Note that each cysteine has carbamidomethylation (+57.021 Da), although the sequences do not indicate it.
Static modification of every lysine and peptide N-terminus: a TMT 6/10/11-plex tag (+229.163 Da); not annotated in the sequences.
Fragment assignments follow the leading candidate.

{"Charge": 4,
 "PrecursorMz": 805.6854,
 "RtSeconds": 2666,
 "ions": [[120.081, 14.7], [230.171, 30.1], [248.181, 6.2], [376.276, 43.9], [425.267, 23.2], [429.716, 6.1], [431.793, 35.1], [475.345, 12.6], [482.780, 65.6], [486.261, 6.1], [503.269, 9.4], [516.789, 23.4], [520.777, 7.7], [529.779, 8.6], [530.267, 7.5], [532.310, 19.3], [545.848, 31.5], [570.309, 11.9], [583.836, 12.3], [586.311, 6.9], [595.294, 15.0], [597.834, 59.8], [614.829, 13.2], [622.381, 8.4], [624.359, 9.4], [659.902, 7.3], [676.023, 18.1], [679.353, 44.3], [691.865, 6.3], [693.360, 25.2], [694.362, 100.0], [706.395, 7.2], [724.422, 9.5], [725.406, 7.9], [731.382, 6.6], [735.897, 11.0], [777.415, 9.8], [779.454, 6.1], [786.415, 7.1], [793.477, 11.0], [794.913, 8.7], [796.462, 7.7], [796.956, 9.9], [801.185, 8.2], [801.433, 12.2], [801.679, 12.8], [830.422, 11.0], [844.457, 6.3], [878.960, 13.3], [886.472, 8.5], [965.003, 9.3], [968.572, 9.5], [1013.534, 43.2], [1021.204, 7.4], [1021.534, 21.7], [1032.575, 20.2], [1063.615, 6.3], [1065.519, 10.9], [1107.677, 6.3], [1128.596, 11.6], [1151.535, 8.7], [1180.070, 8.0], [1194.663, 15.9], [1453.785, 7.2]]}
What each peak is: F immonium 120.081, cleaved tag 230.171, y1 376.276, b3++ 425.267, y3++ 431.793, b4++ 482.780, b5++ 532.310, y5++ 545.848, b6++ 597.834, y7++ 659.902, y13+++ 676.023, y8++ 724.422, b9++ 725.406, parent-H2O++++ 801.185, parent-NH3++++ 801.433, parent-NH3++++ isotope 801.679, y12++ 965.003, y13++ 1013.534, b5 1063.615, b14++ 1065.519, y15++ 1128.596, b6 1194.663
Peptide call: FKDDVMPGTYCEIDLDKEK
Conf.: firm
Alternative assignments: none found
Modified residues: only the fixed ones | Formula: C132[13C]16H235N27[15N]4O43S2 | Precursor error: +3.4 ppm | Bond coverage: 11 of 18 | Precursor neutral mass: 3218.712 Da | Order not fixed by the main ion series: F1-D3, G8-T9, Y10-C11, I13-D14, L15-D16, K17-E18

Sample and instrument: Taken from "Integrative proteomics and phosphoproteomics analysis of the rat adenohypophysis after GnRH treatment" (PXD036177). The sample originates from Rattus norvegicus. The sample: material: adenohypophysis; multiplexed conditions: negative control and GnRH (gonadorelin) treated. Proteolysis: trypsin. Fragmentation was carried out by HCD, with Q Exactive HF as the instrument.